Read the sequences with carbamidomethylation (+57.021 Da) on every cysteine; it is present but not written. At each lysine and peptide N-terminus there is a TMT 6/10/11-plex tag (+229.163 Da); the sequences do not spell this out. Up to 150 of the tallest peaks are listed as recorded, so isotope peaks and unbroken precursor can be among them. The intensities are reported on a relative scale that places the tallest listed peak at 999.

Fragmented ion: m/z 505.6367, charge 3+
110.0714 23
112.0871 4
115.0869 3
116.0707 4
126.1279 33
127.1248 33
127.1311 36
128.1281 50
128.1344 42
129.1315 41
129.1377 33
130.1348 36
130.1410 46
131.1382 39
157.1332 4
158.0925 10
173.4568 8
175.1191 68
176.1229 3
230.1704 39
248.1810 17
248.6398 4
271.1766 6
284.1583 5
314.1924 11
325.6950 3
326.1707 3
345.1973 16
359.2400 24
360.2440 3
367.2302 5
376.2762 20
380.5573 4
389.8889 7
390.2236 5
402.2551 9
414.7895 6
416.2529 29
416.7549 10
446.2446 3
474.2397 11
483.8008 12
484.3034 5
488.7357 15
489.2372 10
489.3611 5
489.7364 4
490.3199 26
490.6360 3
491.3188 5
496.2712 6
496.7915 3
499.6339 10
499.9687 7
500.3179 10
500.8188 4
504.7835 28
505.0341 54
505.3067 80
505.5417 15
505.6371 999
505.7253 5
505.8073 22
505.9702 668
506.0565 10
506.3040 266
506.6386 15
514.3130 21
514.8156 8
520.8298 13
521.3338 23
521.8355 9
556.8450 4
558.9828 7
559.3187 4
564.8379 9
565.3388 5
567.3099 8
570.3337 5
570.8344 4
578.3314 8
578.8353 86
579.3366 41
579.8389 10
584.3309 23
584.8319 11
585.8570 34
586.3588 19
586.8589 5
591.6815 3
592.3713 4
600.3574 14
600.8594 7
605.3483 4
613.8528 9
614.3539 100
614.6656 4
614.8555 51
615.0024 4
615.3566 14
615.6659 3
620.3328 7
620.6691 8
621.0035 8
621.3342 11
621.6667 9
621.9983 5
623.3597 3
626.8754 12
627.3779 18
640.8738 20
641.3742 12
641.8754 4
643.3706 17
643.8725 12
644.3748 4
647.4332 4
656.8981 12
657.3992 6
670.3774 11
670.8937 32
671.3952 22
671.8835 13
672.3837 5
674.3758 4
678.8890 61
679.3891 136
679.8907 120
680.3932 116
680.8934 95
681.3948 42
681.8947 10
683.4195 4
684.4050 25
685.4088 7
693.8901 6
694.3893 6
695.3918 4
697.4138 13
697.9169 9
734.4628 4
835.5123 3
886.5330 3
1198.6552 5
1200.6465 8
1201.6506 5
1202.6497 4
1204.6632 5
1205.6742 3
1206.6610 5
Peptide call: DEKPVEAIR [very strong]
Chemical formula: C61[13C]8H117N15[15N]2O20
Theoretical neutral mass: 1513.8870 Da
Precursor mass error: +0.8 ppm
Explained intensity: 68%
Bonds covered: 7 of 8
Protein match: DnaJ homolog subfamily C member 3 (DNAJC3, Q13217)
Peak assignments: 112.09: imm. R-NH3, 126.13: tag reporter, 127.12: tag reporter, 127.13: tag reporter, 128.13: tag reporter, 128.13: tag reporter, 129.13: tag reporter, 129.14: tag reporter, 130.13: tag reporter, 130.14: tag reporter, 131.14: tag reporter, 158.09: y1-NH3, 175.12: y1, 176.12: y1 isotope, 230.17: tag ion, 271.18: y2-NH3, 326.17: internal PVE, 345.20: b1, 359.24: y3, 360.24: y3 isotope, 416.25: b3++, 416.75: b3++ isotope, 446.24: a2, 474.24: b2, 499.63: p-H2O+++, 499.97: p-H2O+++ isotope, 505.64: p+++, 505.97: p+++ isotope, 506.30: p+++ 2nd isotope, 506.64: p+++ 3rd isotope, 514.31: b5++, 514.82: b5++ isotope, 521.33: y7++, 521.84: y7++ isotope, 578.84: b6++, 579.34: b6++ isotope, 579.84: b6++ 2nd isotope, 585.86: y8++, 586.36: y8++ isotope, 586.86: y8++ 2nd isotope, 605.35: b7-H2O++, 614.35: b7++, 614.86: b7++ isotope, 615.36: b7++ 2nd isotope, 670.89: b8++, 671.40: b8++ isotope, 684.41: y6, 685.41: y6 isotope

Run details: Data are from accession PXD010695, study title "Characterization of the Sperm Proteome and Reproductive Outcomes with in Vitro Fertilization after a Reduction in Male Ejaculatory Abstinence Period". This sample is of Homo sapiens origin. Conditions of this sample: material: sperm from semen; clinical group: normal. enzyme=trypsin. MS instrument: Orbitrap Fusion | fragmentation: HCD.